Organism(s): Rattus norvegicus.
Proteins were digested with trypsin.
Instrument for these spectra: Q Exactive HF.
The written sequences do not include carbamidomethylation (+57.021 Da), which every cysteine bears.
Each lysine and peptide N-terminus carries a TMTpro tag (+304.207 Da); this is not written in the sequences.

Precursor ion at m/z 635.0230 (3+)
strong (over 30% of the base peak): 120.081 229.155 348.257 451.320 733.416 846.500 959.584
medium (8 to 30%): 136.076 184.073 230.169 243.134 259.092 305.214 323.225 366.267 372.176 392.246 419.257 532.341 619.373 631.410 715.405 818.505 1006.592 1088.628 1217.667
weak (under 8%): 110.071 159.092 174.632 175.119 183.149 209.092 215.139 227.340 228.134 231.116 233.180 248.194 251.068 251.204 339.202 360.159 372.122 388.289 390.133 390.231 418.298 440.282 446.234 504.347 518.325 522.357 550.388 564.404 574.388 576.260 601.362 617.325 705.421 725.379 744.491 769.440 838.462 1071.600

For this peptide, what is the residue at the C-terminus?
Leucine or isoleucine, i.e. L/I.

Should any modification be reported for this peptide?
None.

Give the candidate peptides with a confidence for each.
GGISNILEEMVVQPL
Confidence: 99%

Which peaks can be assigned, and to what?
b5 (733.416) | b6 (846.500) | y2 (229.155) | b7 (959.584) | b3 (532.341) | b2 (419.257) | a6 (818.505) | b4 (619.373) | b5-H2O (715.405) | int(EE) (259.092) | tag ion (305.214) | int(LEE) (372.176) | b8 (1088.628) | int(LE) (243.134) | b9 (1217.667) | b4-H2O (601.362) | a5 (705.421) | y3-H2O (339.202) | int(EEM) (390.133) | int(MV) (231.116) | int(NI) (228.134) | b8-NH3 (1071.600) | int(EEM-H2O) (372.122) | int(LE-CO) (215.139) | int(EMV) (360.159) | a3 (504.347)

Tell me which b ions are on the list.
b2, b3, b4, b5, b6, b7, b8 and b9.

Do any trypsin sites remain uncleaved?
No missed sites.

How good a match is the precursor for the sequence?
m/z calculated: 635.0225. Resulting error: +0.8 ppm.